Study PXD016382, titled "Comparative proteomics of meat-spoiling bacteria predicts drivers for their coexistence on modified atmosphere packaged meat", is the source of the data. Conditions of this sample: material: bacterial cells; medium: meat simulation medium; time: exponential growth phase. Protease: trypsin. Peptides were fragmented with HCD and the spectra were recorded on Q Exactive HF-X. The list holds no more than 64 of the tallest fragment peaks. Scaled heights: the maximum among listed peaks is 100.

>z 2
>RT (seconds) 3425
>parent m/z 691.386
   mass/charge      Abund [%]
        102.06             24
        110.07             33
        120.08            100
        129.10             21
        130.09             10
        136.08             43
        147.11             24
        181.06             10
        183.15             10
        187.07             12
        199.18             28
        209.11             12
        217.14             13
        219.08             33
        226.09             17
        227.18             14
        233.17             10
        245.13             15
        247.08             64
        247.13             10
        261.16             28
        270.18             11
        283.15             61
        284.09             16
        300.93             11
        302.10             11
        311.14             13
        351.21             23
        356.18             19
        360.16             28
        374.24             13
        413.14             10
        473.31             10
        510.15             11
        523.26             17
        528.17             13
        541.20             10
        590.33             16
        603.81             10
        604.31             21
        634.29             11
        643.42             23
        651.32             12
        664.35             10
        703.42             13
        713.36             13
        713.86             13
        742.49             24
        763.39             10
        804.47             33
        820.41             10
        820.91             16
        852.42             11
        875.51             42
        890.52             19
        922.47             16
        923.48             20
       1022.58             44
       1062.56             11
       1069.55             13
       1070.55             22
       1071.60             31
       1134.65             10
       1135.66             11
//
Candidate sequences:
- FYDDVVGLVINK (prob. 0.90)
Intensity explained: 30%
Backbone bonds with an ion: 8 of 11
Observed mass: 1380.757 Da
Peak assignments:
147.11,y1 +K
261.16,y2 +N
374.24,y3 +I
473.31,y4 +V
643.42,y6 +GL
742.49,y7 +V
311.14,b2 +FY
541.20,b4 +DD
129.10,y1-H2O
130.09,y1-NH3
283.15,a2
270.18,int(VGL)
120.08,immonium F
136.08,immonium Y
Probable co-eluting peptide: DMLFATLNTTVR, charge 2, m/z 691.37; its peaks: b2 247.08, b3 360.16, y5 590.33, y6 703.42, y7 804.47, y8 875.51, y9 1022.58, y10 1135.66